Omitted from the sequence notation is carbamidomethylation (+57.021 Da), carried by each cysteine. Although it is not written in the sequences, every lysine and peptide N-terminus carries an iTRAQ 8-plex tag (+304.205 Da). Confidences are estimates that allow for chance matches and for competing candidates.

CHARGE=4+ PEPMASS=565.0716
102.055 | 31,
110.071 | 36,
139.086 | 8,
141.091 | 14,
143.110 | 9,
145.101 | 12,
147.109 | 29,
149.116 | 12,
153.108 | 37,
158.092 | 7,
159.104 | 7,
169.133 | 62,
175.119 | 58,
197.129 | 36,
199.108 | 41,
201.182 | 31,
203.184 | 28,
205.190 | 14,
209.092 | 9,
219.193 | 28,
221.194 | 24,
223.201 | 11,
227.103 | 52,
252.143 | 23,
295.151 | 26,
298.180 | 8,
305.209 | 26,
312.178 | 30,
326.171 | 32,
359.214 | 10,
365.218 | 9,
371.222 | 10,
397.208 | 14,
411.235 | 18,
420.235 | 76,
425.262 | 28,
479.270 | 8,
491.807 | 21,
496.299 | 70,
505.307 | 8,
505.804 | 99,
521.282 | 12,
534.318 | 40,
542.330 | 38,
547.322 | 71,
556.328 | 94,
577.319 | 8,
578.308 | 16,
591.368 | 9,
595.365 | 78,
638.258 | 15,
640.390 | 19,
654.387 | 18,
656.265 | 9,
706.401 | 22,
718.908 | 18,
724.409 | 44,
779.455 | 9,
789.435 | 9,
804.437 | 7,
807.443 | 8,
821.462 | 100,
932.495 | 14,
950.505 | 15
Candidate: DTGKTPVEPEVAIHR (confident)
Chemical formula: C85[13C]14H165N27[15N]2O30
Precursor mass error: -5.1 ppm
Matched intensity: 70%
Precursor neutral mass: 2256.257 Da
Residues whose order the peaks leave open: P6-V7
Peak labels: imm(E) (102.06); imm(H) (110.07); y_1-NH3 (158.09); PV-CO internal (169.13); y_1 (175.12); PV internal (197.13); TP internal (199.11); EP-H2O internal (209.09); EP internal (227.10); y_2-NH3 (295.15); y_2 (312.18); PVE internal (326.17); PEVA internal (397.21); y_7^2+ (411.24); b_1 (420.24); y_3 (425.26); y_4-NH3 (479.27); y_4 (496.30); b_4^2+ (505.80); b_2 (521.28); b_5-H2O^2+ (547.32); b_5^2+ (556.33); b_3 (578.31); y_5 (595.37); b_7^2+ (654.39); y_6-H2O (706.40); b_8^2+ (718.91); y_6 (724.41); y_7-NH3 (804.44); y_7 (821.46); y_8-H2O (932.50); y_8 (950.51)

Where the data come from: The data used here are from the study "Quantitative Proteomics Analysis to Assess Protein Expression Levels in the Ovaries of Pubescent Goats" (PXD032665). Taxon: Capra hircus. Experimental condition: strain: Anhui white goat; material: ovary; itraq mix: prepubertal and pubertal ovaries. The peptides come from proteins digested with trypsin. The mass spectrometer used for acquisition was Q Exactive HF.